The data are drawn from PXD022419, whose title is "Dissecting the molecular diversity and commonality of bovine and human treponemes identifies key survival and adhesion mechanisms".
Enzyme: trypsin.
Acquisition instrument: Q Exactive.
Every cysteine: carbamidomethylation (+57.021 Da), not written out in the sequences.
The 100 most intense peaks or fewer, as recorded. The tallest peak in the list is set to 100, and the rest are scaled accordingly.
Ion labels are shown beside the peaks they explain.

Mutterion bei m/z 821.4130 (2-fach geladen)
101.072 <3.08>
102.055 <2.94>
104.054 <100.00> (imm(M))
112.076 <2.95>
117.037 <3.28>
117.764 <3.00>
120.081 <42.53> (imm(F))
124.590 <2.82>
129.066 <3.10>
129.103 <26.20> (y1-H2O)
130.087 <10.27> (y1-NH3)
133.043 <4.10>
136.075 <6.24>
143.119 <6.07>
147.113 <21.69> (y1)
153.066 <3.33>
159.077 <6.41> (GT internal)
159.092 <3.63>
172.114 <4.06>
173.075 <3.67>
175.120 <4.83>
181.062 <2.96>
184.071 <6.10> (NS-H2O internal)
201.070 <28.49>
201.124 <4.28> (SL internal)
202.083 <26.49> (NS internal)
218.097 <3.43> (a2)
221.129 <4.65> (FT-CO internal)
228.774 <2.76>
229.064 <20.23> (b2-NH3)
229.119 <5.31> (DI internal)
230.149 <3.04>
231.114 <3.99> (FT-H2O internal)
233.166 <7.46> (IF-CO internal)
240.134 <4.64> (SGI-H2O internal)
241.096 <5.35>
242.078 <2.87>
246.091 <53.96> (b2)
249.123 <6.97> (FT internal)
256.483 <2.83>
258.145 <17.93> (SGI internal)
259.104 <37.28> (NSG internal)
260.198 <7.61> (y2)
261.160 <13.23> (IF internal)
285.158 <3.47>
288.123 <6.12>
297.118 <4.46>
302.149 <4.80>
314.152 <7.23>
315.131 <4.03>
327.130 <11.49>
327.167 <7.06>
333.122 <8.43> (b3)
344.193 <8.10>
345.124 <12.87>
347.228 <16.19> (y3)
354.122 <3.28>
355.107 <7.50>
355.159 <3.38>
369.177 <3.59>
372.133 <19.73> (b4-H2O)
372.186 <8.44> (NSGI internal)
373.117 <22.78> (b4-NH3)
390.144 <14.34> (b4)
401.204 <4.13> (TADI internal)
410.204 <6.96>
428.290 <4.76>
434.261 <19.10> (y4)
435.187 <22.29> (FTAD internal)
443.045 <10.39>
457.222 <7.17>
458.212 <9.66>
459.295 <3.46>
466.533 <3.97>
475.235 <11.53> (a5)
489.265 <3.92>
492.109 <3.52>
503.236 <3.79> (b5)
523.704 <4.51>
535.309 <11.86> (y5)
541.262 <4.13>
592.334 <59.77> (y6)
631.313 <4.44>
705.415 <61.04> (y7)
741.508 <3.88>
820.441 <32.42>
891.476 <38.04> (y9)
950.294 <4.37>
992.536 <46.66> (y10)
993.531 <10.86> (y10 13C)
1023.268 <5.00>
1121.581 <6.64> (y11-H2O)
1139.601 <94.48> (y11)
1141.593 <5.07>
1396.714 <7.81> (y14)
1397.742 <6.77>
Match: MNSGIFTADIGTSSLK
ID confidence: 0.99
Calculated monoisotopic mass: 1640.8080 Da
Mass error: +2.1 ppm
Order taken from the database: M1-N2, A8-D9